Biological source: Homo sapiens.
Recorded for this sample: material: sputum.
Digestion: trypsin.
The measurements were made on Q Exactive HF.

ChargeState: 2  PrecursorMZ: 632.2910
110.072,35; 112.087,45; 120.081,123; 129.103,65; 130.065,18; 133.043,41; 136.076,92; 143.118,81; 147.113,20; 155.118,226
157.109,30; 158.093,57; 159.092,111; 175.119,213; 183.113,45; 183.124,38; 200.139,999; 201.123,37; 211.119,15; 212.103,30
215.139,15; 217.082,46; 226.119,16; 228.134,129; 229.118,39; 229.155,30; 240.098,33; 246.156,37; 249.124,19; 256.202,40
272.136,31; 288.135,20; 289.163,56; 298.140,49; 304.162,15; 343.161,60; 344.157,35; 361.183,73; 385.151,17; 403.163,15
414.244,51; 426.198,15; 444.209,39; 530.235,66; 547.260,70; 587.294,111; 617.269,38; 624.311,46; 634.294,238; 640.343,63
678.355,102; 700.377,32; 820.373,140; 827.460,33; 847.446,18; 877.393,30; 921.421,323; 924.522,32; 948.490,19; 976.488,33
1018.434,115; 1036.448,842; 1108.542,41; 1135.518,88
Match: [+57.0215]-AVDTWSWGER (fair)
Peak labels: imm R-NH3 (112.087), y1-H2O (157.109), y1-NH3 (158.093), imm W (159.092), y1 (175.119), a2 (200.139), int. DT (217.082), b2 (228.134), int. TW (288.135), y2 (304.162), b3 (343.161), y3-NH3 (344.157), y3 (361.183), int. DTW-H2O (385.151), int. DTW (403.163), b4-H2O (426.198), b4 (444.209), y4-NH3 (530.235), y4 (547.260), y5-NH3 (617.269), y5 (634.294), y6 (820.373), y7 (921.421), y8-H2O (1018.434), y8 (1036.448), y9 (1135.518)